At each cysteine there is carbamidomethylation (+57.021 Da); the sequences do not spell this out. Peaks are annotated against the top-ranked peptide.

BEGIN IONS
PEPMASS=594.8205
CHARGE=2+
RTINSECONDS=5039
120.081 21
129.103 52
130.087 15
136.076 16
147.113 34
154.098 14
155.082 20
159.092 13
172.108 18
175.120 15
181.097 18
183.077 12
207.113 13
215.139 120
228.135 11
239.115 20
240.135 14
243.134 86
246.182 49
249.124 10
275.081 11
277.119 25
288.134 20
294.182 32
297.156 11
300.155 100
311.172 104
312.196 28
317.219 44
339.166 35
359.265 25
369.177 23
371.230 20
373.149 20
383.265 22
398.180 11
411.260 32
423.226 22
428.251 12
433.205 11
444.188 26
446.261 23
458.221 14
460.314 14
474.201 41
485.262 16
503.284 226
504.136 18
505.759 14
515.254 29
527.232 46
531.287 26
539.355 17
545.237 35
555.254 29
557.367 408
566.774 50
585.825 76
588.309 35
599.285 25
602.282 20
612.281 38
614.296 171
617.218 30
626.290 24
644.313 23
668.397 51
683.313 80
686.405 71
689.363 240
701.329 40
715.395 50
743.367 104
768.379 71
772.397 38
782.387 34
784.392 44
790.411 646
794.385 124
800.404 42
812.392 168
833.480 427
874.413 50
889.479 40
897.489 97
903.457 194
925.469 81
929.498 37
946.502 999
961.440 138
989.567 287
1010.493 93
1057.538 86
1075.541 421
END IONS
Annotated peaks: [(147.11, "y1 +K"), (246.18, "y2 +V"), (317.22, "y3 +A"), (446.26, "y4 +E"), (503.28, "y5 +G"), (689.36, "y6 +W"), (790.41, "y7 +T"), (889.48, "y8 +V"), (946.50, "y9 +G"), (1075.54, "y10 +E"), (243.13, "b2 +IE"), (300.16, "b3 +G"), (743.37, "b7"), (129.10, "y1-H2O"), (130.09, "y1-NH3"), (428.25, "y4-H2O"), (772.40, "y7-H2O"), (1057.54, "y10-H2O"), (215.14, "a2"), (288.13, "internal-TW"), (373.15, "internal-WGE"), (444.19, "internal-WGEA"), (474.20, "internal-TWGE"), (159.09, "W immonium")]
Putative peptide: IEGVTWGEAVK (high)
PTMs: none
Elemental formula: C54H85N13O17
Calculated monoisotopic mass: 1187.6186 Da
Explained intensity: 47%
Bonds covered: 10 of 10
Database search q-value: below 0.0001
Precursor neutral mass: 1187.626 Da
Residues whose order the peaks leave open: none
Looks chimeric with: QAGVFEPTIVK, charge 2, m/z 594.84; its peaks: y3 359.27, y4 460.31, y5 557.37, y6 686.41, y7 833.48, y9 989.57

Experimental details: The study covers Homo sapiens and Toxoplasma gondii RH. Sample conditions: strain: RH AP2XII-1 mAID / AP2XI-2 mAID; material: infected human foreskin fibroblast cells; genotype: AP2XII-1 and AP2XI-2 conditional double knockdown (auxin-inducible degron); treatment: indole-3-acetic acid (AP2 depletion); time: 48 h; medium: DMEM with 10% fetal bovine serum. Proteins were digested with trypsin. Run on Q Exactive HF.